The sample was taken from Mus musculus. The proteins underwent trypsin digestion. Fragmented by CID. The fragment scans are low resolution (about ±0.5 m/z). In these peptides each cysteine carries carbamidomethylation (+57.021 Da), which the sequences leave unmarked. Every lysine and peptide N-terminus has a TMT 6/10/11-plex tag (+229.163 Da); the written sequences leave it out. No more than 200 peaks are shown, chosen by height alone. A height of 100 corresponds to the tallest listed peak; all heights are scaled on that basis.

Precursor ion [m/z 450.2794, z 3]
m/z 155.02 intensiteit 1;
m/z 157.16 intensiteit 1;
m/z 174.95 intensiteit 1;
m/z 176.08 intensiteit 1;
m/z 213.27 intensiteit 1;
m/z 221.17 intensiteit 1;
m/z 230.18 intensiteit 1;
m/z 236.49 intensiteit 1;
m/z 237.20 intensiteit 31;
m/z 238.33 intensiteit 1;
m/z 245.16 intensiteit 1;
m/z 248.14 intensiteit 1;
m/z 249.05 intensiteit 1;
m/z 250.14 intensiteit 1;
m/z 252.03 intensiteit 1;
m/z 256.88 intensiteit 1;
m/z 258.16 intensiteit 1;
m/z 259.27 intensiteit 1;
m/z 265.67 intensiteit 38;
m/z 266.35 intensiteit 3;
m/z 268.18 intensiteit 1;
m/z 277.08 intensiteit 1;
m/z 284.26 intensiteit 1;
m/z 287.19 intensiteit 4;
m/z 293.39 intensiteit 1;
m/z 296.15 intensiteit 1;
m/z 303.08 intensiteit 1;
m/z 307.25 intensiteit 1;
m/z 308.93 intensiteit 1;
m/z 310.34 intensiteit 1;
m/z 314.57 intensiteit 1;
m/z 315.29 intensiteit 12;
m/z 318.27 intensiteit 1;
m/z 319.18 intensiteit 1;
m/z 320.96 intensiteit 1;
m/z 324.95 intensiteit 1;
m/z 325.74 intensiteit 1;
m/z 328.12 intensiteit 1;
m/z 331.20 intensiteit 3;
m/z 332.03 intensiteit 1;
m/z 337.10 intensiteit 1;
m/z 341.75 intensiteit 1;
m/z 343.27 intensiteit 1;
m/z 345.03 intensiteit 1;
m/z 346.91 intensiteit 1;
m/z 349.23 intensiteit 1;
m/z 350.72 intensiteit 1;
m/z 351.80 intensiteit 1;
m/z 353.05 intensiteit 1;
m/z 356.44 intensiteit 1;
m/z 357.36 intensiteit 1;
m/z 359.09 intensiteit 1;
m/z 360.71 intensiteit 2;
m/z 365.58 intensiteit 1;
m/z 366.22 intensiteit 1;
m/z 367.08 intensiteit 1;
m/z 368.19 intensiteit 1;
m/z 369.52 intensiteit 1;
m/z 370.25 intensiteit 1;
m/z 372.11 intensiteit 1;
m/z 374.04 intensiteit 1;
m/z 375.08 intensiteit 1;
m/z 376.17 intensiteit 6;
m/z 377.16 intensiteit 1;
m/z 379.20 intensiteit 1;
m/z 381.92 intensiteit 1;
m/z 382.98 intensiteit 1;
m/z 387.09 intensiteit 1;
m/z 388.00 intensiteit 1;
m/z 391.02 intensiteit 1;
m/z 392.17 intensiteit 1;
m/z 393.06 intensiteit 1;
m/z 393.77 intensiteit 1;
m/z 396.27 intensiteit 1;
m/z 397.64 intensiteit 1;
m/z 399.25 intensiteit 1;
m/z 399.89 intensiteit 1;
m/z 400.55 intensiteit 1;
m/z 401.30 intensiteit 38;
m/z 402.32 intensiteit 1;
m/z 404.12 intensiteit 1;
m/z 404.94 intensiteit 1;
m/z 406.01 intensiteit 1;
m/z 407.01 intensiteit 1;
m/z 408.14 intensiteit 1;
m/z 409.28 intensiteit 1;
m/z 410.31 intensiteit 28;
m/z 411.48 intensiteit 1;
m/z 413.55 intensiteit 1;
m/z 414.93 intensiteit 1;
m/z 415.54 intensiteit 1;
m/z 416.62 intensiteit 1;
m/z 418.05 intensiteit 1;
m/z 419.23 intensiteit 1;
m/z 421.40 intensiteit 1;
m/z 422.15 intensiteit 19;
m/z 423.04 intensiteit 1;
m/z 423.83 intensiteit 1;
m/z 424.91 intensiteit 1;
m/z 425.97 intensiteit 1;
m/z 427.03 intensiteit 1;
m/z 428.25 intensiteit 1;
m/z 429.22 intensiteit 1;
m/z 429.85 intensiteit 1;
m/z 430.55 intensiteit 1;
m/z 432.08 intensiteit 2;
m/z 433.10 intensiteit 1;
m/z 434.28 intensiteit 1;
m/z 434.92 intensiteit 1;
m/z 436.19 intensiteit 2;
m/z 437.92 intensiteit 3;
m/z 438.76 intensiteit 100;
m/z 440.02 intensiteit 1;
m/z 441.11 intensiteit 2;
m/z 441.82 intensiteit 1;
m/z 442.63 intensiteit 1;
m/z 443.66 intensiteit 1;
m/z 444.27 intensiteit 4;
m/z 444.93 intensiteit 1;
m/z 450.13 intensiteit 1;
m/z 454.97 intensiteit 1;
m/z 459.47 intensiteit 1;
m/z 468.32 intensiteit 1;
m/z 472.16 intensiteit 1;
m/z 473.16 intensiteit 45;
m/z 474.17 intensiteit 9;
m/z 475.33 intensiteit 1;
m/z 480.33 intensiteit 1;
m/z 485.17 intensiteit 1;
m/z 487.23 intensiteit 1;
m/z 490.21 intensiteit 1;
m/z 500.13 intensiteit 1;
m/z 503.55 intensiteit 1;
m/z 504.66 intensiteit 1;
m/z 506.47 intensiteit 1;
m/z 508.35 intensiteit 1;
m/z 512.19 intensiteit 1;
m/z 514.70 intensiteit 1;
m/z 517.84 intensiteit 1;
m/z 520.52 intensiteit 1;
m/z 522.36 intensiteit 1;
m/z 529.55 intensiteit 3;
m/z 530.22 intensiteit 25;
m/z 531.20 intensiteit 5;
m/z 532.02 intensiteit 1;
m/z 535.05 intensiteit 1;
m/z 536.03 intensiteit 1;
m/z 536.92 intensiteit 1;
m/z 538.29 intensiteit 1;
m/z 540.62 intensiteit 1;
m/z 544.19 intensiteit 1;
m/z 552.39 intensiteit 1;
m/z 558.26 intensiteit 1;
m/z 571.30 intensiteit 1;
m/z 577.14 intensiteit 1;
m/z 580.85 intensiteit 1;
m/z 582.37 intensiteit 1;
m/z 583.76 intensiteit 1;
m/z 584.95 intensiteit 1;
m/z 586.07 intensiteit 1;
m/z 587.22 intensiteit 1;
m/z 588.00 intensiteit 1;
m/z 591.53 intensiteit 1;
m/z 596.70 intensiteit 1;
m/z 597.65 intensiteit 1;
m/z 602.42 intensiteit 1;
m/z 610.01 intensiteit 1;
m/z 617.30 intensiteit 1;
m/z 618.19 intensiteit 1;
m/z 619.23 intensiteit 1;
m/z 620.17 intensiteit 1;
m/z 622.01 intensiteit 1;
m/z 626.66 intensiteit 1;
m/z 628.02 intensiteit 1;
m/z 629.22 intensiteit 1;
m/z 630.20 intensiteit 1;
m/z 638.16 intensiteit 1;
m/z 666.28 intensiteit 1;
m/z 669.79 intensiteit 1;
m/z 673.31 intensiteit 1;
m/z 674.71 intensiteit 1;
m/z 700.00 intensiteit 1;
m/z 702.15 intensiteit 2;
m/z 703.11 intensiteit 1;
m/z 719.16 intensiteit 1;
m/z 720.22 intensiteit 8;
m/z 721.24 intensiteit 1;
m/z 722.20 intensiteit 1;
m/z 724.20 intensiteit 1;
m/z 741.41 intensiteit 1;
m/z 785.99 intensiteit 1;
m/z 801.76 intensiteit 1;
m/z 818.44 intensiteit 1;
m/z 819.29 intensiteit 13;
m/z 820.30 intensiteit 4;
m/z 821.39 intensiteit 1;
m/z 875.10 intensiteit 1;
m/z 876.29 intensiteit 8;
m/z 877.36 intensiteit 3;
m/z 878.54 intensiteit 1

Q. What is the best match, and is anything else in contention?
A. FEITVGPK (confident, 99%)

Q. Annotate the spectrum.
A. y2²⁺ = 237.20; y3²⁺ = 265.67; y4²⁺ = 315.29; y1 = 376.17; y1 13C = 377.16; b5-H2O²⁺ = 401.30; b5²⁺ = 410.31; y6²⁺ = 422.15; b6²⁺ = 438.76; p-H2O³⁺ = 444.27; y2 = 473.16; y2 13C = 474.17; y3 = 530.22; y3 13C = 531.20; b4 = 720.22; b4 13C = 721.24; b5 = 819.29; b5 13C = 820.30; b6 = 876.29; b6 13C = 877.36

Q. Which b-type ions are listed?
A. b4, b5 and b6.

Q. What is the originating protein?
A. AP-3 complex subunit mu-2 (Ap3m2, Q8R2R9), residues 291 to 298.

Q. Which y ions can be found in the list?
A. y1, y2, y3, y4 and y6.